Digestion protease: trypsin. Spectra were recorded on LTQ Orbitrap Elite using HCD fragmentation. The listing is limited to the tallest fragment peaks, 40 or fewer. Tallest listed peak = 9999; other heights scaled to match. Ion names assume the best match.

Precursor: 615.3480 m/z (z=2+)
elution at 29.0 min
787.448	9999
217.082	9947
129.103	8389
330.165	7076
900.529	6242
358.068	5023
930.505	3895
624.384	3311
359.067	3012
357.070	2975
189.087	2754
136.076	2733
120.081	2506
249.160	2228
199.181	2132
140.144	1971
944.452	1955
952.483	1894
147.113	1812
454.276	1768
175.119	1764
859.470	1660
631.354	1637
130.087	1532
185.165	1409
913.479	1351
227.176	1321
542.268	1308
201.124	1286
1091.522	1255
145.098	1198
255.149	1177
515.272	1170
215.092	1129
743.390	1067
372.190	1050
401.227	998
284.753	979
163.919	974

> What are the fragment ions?
y1 +K (147.113) | y4 +HAV (454.276) | y6 +GI (624.384) | y7 +Y (787.448) | y8 +I (900.529) | b2 +SE (217.082) | b3 +I (330.165) | b8 (913.479) | y1-H2O (129.103) | y1-NH3 (130.087) | a2 (189.087) | int II-CO (199.181) | int II (227.176) | immonium Y (136.076)

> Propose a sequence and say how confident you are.
SEIIYGIHAVK
How sure: 99%

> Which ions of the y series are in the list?
y1, y4, y6, y7 and y8.

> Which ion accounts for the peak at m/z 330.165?
Assignment for m/z 330.165: b3, i.e. the first 3 residues (SEI), charge 1+.

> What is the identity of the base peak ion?
The signal at m/z 787.448 corresponds to y7, namely the last 7 residues (YGIHAVK), charge 1+.

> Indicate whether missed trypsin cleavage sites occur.
The peptide contains none.